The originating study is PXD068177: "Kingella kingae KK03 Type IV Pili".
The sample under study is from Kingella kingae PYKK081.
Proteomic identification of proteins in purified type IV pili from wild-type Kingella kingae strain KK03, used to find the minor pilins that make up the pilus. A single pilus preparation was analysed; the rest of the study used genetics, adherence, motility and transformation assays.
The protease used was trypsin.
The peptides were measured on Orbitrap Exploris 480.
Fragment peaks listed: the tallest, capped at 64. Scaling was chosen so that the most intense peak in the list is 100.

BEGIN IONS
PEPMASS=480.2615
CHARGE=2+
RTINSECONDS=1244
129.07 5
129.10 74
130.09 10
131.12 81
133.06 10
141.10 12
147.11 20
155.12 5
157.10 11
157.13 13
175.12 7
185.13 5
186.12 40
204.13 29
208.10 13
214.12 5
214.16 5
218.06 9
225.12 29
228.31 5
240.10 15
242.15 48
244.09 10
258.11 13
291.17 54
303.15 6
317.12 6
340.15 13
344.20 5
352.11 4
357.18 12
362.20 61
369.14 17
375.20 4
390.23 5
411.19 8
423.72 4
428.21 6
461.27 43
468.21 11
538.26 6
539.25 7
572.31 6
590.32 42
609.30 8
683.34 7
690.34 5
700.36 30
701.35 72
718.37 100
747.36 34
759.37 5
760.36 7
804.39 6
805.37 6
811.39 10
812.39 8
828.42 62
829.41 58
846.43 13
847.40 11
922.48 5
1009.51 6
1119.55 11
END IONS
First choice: LQQEVASGK
Confidence: 99%
Other candidates: none in contention
Modified residues: none | Mass error: +0.1 ppm | Backbone bonds with an ion: 8 of 8 | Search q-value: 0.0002 | Protein match: Periplasmic chaperone (NCTC10529_00620, A0AAX2J3F3) | Protein positions: 73-81 | Protein's organism: Kingella kingae | Observed mass: 958.508 Da | Residues the ladder does not order: none
Peak identities:
y7 718.37
y1-18 129.10
y7-17 701.35
y8-18 828.42
y4 362.20
y8-17 829.41
y3 291.17
b2 242.15
y5 461.27
y6 590.32
y2-18 186.12
y7-18 700.36
y2 204.13
b2-17 225.12
y1 147.11
QE-18 internal 240.10
QE internal 258.11
y8 846.43
QEV internal 357.18
y1-17 130.09
y6-18 572.31
QEVA internal 428.21
a2 214.16
y4-18 344.20
y8^2 423.72